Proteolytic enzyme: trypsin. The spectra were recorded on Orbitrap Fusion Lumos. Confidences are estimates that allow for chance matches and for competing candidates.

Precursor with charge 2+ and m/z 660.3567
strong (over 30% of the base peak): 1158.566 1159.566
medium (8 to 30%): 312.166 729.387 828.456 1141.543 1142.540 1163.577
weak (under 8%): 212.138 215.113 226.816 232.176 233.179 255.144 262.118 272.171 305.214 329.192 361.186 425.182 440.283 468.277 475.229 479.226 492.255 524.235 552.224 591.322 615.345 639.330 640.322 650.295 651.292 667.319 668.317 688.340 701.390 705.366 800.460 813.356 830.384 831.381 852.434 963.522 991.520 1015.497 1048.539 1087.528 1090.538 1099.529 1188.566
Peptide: [TMTpro]-YFNVYGPR [very strong, 99%]
PTMs: a TMTpro tag on the N-terminus | Formula: C57[13C]7H91N13[15N]2O15 | Intensity explained: 29% | Bonds covered: 6 of 7 | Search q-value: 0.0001
Identified fragments:
  255.14 y2-NH3
  272.17 y2
  305.21 whole tag
  312.17 y3-NH3
  329.19 y3
  361.19 internal FNV
  440.28 a1
  468.28 b1
  475.23 y4-NH3
  492.26 y4
  591.32 y5
  615.35 b2
  688.34 y6-NH3
  701.39 a3
  705.37 y6
  729.39 b3
  800.46 a4
  828.46 b4
  852.43 y7
  963.52 a5
  991.52 b5
  1048.54 b6